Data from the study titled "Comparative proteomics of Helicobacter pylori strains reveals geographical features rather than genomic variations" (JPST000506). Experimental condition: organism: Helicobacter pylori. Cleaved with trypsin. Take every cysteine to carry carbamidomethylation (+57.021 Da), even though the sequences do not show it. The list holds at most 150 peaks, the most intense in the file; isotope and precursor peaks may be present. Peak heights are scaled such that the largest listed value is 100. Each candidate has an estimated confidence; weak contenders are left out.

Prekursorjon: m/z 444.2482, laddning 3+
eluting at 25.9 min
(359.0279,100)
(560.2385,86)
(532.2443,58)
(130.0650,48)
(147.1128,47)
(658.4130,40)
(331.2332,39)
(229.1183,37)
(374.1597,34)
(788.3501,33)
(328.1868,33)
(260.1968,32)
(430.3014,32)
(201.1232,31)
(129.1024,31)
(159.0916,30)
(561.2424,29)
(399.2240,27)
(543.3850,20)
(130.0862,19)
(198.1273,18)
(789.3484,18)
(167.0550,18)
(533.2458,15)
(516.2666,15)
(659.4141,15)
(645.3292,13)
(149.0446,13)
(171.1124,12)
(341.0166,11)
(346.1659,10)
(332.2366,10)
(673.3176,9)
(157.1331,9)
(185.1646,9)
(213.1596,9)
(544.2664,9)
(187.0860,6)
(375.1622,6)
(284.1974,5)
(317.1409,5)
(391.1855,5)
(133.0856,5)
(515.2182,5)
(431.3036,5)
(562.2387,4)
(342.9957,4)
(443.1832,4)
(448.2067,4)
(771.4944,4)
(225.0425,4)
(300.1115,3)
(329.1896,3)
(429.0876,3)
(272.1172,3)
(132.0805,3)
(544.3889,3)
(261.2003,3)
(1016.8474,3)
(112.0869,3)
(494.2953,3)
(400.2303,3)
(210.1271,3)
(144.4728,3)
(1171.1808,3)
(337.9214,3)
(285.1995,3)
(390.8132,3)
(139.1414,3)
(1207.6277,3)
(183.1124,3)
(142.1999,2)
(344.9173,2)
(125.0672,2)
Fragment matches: 147.11 is y(1), 260.20 is y(2), 331.23 is y(3), 430.30 is y(4), 543.39 is y(5), 658.41 is y(6), 771.49 is y(7), 317.14 is b(2), 374.16 is b(3), 560.24 is b(4), 673.32 is b(5), 788.35 is b(6), 129.10 is y(1)-H2O, 130.09 is y(1)-NH3, 300.11 is b(2)-NH3, 346.17 is a(3), 532.24 is a(4), 645.33 is a(5), 171.11 is internal VA, 185.16 is internal LV-CO, 201.12 is internal LD-CO, 213.16 is internal LV, 229.12 is internal LD, 284.20 is internal LVA, 328.19 is internal DLV, 399.22 is internal DLVA, 112.09 is imm. R-NH3, 159.09 is imm. W, 261.20 is y(2) isotope, 329.19 is internal DLV isotope, 332.24 is y(3) isotope, 375.16 is b(3) isotope, 400.23 is internal DLVA isotope, 431.30 is y(4) isotope, 533.25 is a(4) isotope, 544.39 is y(5) isotope, 561.24 is b(4) isotope, 562.24 is b(4) 2nd isotope, 659.41 is y(6) isotope, 789.35 is b(6) isotope
First choice: RCGWLDLVALK (prob. 0.99)
Modified residues: only the fixed ones | Elemental formula: C60H99N17O15S | Theoretical neutral mass: 1329.7227 Da | Bond coverage: 9 of 10 | Species: Helicobacter pylori | Precursor neutral mass: 1329.723 Da | Order not shown by the fragments: R1-C2